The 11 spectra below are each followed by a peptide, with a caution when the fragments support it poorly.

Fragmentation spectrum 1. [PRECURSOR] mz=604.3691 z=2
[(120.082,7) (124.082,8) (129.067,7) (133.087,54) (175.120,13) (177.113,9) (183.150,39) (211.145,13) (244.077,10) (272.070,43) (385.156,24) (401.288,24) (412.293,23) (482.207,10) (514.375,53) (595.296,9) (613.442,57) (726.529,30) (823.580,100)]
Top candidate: [-18.0106]-EC[+57.0215]LPLVLIIR (0.75); or something else (0.25)
Annotated peaks:
mz,ion
175.120,y1+
401.288,y3+
514.375,y4+
613.442,y5+
726.529,y6+
823.580,y7+
412.293,y7++
272.070,b2+
385.156,b3+
482.207,b4+
595.296,b5+
244.077,a2+
183.150,internal LP-CO
211.145,internal LP

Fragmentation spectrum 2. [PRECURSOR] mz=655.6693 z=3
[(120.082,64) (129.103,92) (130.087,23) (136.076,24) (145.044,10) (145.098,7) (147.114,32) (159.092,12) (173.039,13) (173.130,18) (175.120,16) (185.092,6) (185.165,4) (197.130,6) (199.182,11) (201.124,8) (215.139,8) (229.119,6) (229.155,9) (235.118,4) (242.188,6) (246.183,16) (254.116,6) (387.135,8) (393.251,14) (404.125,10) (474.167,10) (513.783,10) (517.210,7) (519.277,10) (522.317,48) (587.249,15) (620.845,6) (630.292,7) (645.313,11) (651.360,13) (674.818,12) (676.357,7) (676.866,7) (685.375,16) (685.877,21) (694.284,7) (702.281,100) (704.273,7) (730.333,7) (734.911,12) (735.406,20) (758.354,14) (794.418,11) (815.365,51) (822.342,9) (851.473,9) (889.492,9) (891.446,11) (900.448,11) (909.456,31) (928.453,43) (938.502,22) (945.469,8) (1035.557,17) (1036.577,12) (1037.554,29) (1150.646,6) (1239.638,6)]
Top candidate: M[+15.9949]AAD[-18.0106]SLDLLKDC[+57.0215]QLFVK (0.55); or M[+15.9949]AADSLD[-18.0106]LLKDC[+57.0215]QLFVK (0.15); or M[+15.9949]AADS[-18.0106]LDLLKDC[+57.0215]QLFVK (0.15); or something else (0.15)
Annotated peaks (first sequence):
mz,ion
147.114,y1+
246.183,y2+
393.251,y3+
197.130,y3++
794.418,y6+
909.456,y7+
1037.554,y8+
519.277,y8++
1150.646,y9+
387.135,b4+
474.167,b5+
587.249,b6+
702.281,b7+
815.365,b8+
928.453,b9+
730.333,b13++
129.103,y1-H2O+
130.087,y1-NH3+
229.155,y2-NH3+
891.446,y7-H2O+
173.130,internal SL-CO
201.124,internal SL
229.119,internal LD
242.188,internal LK
404.125,internal DC[+57.0215]Q
517.210,internal DC[+57.0215]QL
120.082,imm F

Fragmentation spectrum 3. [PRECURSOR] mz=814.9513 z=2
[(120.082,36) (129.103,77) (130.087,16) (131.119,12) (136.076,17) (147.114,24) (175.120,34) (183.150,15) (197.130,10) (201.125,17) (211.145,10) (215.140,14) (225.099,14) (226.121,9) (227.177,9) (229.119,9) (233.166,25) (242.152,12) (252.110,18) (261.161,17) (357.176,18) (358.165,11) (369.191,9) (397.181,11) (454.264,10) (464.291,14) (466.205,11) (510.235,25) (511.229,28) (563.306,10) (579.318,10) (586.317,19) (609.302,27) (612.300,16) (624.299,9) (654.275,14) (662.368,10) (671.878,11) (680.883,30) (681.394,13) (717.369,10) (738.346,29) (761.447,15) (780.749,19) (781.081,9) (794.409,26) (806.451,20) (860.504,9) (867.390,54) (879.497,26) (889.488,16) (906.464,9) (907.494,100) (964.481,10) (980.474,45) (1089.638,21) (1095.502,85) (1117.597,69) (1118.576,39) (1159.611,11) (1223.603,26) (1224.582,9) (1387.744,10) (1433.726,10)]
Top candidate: LQDLNNAVVVS[+27.9949]SLTK (0.15); or LQDLNNAVVVSS[+27.9949]LTK (0.15); or LQDLNNAVVVSSLT[+27.9949]K (0.05); or something else (0.65)
Annotated peaks (first sequence):
mz,ion
147.114,y1+
563.306,y5+
662.368,y6+
761.447,y7+
860.504,y8+
1159.611,y11+
1387.744,y13+
242.152,b2+
357.176,b3+
129.103,y1-H2O+
130.087,y1-NH3+

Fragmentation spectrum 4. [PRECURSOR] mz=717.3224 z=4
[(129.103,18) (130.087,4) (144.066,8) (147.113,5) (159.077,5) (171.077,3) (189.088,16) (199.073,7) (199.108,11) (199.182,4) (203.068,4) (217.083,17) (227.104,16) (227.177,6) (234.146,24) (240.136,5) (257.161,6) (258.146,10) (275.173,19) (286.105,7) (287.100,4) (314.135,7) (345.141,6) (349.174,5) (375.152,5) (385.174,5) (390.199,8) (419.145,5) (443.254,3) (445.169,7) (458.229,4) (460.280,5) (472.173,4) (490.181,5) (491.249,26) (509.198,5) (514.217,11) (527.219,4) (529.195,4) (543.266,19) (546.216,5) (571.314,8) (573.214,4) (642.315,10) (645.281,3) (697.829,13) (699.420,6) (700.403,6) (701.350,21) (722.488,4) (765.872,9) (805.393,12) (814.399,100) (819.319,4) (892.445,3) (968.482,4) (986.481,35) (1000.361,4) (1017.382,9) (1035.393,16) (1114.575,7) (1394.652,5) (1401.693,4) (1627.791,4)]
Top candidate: unassigned

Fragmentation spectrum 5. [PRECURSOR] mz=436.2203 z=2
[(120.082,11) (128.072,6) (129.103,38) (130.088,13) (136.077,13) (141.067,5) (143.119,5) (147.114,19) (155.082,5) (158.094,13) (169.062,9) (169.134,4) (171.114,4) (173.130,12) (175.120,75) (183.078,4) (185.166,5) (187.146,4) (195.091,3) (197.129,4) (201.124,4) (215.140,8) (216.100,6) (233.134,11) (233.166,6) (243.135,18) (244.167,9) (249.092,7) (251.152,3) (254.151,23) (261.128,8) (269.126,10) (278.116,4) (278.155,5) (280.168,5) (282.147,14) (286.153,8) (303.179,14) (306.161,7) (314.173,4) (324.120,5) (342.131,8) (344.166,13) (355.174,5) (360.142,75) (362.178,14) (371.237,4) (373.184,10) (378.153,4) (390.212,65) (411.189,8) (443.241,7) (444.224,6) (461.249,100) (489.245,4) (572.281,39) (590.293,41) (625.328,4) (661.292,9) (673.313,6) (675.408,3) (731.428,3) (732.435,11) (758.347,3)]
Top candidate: [-18.0106]-EGLEASQR (0.75); or something else (0.25)
Annotated peaks:
mz,ion
175.120,y1+
303.179,y2+
390.212,y3+
461.249,y4+
590.293,y5+
169.062,b2+
282.147,b3+
411.189,b4+
158.094,y1-NH3+
286.153,y2-NH3+
373.184,y3-NH3+
443.241,y4-H2O+
444.224,y4-NH3+
572.281,y5-H2O+
141.067,a2+
254.151,a3+
143.119,internal GL-CO
171.114,internal GL
215.140,internal LE-CO
216.100,internal SQ
243.135,internal LE
314.173,internal LEA

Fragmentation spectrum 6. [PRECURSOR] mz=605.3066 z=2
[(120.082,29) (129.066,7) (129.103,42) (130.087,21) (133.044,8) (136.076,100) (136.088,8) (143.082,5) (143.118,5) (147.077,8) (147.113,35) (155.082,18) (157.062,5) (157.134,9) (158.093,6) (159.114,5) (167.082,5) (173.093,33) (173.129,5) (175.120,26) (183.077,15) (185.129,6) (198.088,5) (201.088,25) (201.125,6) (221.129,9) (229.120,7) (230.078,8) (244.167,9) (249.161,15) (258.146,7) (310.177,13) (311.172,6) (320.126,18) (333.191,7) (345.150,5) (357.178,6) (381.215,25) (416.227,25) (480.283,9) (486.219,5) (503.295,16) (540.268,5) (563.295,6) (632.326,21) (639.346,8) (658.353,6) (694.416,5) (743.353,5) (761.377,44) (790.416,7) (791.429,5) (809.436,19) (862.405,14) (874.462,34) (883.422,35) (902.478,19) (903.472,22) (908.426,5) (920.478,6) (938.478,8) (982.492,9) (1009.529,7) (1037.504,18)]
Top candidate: EAAES[+27.9949]TLVAYK (0.90)
Annotated peaks:
mz,ion
147.113,y1+
310.177,y2+
381.215,y3+
480.283,y4+
694.416,y6+
809.436,y7+
938.478,y8+
1009.529,y9+
201.088,b2+
129.103,y1-H2O+
130.087,y1-NH3+
791.429,y7-H2O+
920.478,y8-H2O+
183.077,b2-H2O+
173.093,a2+
136.076,imm Y

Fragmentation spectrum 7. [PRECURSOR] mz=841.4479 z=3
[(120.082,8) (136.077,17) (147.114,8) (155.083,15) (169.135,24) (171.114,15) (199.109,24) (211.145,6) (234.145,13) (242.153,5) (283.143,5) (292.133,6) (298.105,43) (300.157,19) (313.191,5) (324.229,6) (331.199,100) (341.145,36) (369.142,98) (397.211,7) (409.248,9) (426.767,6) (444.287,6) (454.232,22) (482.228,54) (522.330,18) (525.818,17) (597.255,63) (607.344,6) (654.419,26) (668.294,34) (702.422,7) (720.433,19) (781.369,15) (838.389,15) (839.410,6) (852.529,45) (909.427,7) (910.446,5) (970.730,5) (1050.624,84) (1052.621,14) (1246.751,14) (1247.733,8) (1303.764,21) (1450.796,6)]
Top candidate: [-18.0106]-EDAAIDALGAYFGPVPTPTPLIPSK (0.75); or something else (0.25)
Annotated peaks:
mz,ion
147.114,y1+
234.145,y2+
331.199,y3+
444.287,y4+
654.419,y6+
852.529,y8+
426.767,y8++
1050.624,y10+
525.818,y10++
1246.751,y12+
1303.764,y13+
298.105,b3+
369.142,b4+
482.228,b5+
597.255,b6+
668.294,b7+
781.369,b8+
838.389,b9+
909.427,b10+
313.191,y3-H2O+
341.145,a4+
454.232,a5+
155.083,internal GP
171.114,internal LG
199.109,internal PT
211.145,internal PL
242.153,internal ALG
292.133,internal GAY
300.157,internal AID
324.229,internal PLI
397.211,internal PTPT
409.248,internal PTPL
522.330,internal PTPLI
607.344,internal PTPTPL
120.082,imm F
136.077,imm Y

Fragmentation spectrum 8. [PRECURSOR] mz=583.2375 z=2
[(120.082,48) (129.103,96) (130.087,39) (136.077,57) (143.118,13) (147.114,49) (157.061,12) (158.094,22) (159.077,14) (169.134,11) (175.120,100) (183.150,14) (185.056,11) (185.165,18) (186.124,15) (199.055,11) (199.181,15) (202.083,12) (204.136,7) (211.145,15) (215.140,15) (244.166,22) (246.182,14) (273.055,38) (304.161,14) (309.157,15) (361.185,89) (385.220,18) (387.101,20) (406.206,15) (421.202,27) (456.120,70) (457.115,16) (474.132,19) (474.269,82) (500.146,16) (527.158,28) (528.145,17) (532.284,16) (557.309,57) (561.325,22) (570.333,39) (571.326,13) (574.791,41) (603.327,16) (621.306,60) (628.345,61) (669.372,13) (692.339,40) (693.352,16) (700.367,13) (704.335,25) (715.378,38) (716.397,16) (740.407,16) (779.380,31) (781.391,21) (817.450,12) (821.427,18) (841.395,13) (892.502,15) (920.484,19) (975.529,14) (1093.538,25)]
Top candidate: C[+39.9949]ENSAM[+15.9949]LGER (0.75); or something else (0.25)
Annotated peaks:
mz,ion
175.120,y1+
304.161,y2+
361.185,y3+
474.269,y4+
621.306,y5+
692.339,y6+
779.380,y7+
273.055,b2+
387.101,b3+
474.132,b4+
158.094,y1-NH3+
557.309,y5-CH4SO+
628.345,y6-CH4SO+
715.378,y7-CH4SO+
456.120,b4-H2O+
527.158,b5-H2O+
528.145,b5-NH3+

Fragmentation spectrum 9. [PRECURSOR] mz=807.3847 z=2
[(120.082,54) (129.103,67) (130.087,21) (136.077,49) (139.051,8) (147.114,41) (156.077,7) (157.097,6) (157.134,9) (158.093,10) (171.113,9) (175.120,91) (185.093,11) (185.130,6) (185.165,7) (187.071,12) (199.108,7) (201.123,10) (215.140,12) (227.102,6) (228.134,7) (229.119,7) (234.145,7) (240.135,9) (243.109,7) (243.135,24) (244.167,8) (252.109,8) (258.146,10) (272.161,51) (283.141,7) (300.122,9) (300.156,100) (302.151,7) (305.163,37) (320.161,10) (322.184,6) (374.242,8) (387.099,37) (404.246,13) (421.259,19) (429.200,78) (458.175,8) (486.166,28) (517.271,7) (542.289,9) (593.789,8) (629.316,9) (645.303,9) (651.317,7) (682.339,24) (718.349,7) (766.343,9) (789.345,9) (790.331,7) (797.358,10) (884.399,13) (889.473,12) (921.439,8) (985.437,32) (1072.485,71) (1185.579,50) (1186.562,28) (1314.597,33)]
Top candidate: [+27.9949]-SAIELSTSDYDKEK (0.65); or S[+27.9949]AIELSTSDYDKEK (0.25)
Annotated peaks (first sequence):
mz,ion
147.114,y1+
404.246,y3+
682.339,y5+
797.358,y6+
884.399,y7+
985.437,y8+
1072.485,y9+
1185.579,y10+
1314.597,y11+
187.071,b2+
300.156,b3+
429.200,b4+
542.289,b5+
629.316,b6+
129.103,y1-H2O+
130.087,y1-NH3+
258.146,y2-H2O+
272.161,a3+
157.134,internal AI-CO
185.130,internal AI
201.123,internal LS
215.140,internal IE-CO
243.135,internal IE
136.077,imm Y

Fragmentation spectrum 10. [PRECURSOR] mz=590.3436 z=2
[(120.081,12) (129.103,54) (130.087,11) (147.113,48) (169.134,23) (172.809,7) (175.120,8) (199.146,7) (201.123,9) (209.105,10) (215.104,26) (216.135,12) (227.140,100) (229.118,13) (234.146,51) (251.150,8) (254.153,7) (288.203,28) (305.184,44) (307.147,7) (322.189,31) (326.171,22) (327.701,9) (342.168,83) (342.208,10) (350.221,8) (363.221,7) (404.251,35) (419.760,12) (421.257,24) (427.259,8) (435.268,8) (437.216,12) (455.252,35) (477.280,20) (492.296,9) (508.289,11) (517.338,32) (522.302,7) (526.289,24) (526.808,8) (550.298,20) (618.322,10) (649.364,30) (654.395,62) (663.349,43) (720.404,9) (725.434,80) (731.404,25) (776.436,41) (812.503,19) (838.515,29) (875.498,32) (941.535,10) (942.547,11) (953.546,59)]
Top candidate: [+27.9949]-VVDLAHLVASK (0.90)
Annotated peaks:
mz,ion
147.113,y1+
234.146,y2+
305.184,y3+
404.251,y4+
517.338,y5+
654.395,y6+
327.701,y6++
725.434,y7+
363.221,y7++
838.515,y8+
419.760,y8++
953.546,y9+
477.280,y9++
526.808,y10++
227.140,b2+
342.168,b3+
455.252,b4+
526.289,b5+
663.349,b6+
776.436,b7+
875.498,b8+
129.103,y1-H2O+
130.087,y1-NH3+
216.135,y2-H2O+
508.289,b10-H2O++
199.146,a2+
427.259,a4+
201.123,internal DL-CO
209.105,internal AH
215.104,internal VD
229.118,internal DL
251.150,internal HL
322.189,internal LAH
350.221,internal HLV
421.257,internal AHLV
437.216,internal DLAH

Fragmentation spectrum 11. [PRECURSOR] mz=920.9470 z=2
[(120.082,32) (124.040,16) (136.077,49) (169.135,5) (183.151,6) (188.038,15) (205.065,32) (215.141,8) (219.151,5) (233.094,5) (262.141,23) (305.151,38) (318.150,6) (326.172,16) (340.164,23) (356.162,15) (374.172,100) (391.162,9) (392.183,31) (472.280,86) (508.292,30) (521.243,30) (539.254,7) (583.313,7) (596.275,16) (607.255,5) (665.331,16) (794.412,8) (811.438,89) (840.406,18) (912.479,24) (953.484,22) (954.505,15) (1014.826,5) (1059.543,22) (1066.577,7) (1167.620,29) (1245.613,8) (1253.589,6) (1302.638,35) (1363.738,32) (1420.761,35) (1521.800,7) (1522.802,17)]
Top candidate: [+27.9949]-IYSFGGEFTPNQPIDK (0.90)
Annotated peaks:
mz,ion
262.141,y2+
472.280,y4+
811.438,y7+
912.479,y8+
1059.543,y9+
1245.613,y11+
1302.638,y12+
305.151,b2+
392.183,b3+
539.254,b4+
596.275,b5+
583.313,y5-NH3+
794.412,y7-NH3+
374.172,b3-H2O+
521.243,b4-H2O+
326.172,internal PID
340.164,internal PNQ
391.162,internal FGGE
665.331,internal PNQPID
120.082,imm F
136.077,imm Y

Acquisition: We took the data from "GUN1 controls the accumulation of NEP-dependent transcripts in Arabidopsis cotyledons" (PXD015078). Species of origin: Arabidopsis thaliana. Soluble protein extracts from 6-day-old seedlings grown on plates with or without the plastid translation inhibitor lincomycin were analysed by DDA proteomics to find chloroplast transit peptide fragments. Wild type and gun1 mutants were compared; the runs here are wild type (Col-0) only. Digestion: trypsin. Data were collected on Q Exactive.